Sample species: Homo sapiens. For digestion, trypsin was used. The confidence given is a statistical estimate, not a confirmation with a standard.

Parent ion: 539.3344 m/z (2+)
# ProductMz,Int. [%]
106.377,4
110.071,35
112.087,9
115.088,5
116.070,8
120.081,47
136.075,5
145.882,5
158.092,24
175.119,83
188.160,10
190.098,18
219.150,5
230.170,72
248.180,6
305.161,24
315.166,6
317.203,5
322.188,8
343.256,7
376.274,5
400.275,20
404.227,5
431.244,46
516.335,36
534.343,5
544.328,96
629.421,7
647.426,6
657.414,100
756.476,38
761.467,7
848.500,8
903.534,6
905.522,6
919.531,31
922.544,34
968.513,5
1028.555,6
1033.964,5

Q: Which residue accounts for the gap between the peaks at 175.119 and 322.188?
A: The gap equals 147.069 and corresponds to phenylalanine (F), which has a residue mass of 147.068.

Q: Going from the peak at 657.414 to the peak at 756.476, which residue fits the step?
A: The residue mass of valine (V) is 99.068, which matches the gap of 99.062.

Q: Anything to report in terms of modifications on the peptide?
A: Yes, it is modified: a TMT 6/10/11-plex tag on the N-terminus.

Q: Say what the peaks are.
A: R-NH3 immonium 112.087, F immonium 120.081, y1-NH3 158.092, y1 175.119, cleaved tag 230.170, y2-NH3 305.161, b1 317.203, y2 322.188, y3-NH3 404.227, b2 431.244, a3 516.335, y4 534.343, b3 544.328, a4 629.421, y5 647.426, b4 657.414, b5 756.476, y6 761.467

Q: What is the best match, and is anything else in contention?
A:
- [+229.1629]-SNLLVFR	98%

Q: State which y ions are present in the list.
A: y1, y2, y4, y5 and y6.

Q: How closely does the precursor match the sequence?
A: Calculated m/z 539.3345 implies an error of -0.3 ppm.

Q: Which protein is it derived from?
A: Tyrosine-protein kinase JAK2 (JAK2, O60674), residues 507 to 513.

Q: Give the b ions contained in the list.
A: b1, b2, b3, b4 and b5.